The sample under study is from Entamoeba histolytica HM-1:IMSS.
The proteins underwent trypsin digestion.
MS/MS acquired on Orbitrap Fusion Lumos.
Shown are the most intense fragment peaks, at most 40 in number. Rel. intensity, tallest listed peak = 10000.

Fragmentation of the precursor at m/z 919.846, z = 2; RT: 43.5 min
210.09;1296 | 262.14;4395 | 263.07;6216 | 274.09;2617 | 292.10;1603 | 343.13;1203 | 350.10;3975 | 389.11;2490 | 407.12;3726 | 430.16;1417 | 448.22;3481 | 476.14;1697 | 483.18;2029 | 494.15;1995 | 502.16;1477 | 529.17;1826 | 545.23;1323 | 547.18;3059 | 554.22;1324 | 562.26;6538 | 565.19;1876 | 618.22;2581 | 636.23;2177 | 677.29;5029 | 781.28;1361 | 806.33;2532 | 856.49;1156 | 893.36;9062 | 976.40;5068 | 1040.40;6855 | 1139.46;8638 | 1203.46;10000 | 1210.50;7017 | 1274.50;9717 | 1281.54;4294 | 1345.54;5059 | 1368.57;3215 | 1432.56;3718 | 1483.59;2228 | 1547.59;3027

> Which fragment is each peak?
262.14 → y2
263.07 → M(+15.99)D internal
274.09 → b3-H2O
292.10 → b3
343.13 → b4-CH4SO
350.10 → SM(+15.99)D internal
389.11 → b4-H2O
407.12 → b4
430.16 → b5-CH4SO
448.22 → y3
476.14 → b5-H2O
494.15 → b5
545.23 → y4-NH3
547.18 → b6-H2O
562.26 → y4
565.19 → b6
618.22 → b7-H2O
636.23 → b7
677.29 → y5
781.28 → b8-H2O
806.33 → y6
893.36 → y7
976.40 → y8-CH4SO
1040.40 → y8
1139.46 → y9-CH4SO
1203.46 → y9
1210.50 → y10-CH4SO
1274.50 → y10
1281.54 → y11-CH4SO
1345.54 → y11
1368.57 → y12-CH4SO
1432.56 → y12
1483.59 → y13-CH4SO
1547.59 → y13

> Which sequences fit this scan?
GSM(+15.99)DSAAYM(+15.99)SEDNWDK
Conf.: 99%
Competing matches: none in contention

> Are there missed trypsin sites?
None.

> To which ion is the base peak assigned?
The peak at m/z 1203.46 comes from y9, that is, the last 9 residues (YMSEDNWDK), charge 1+.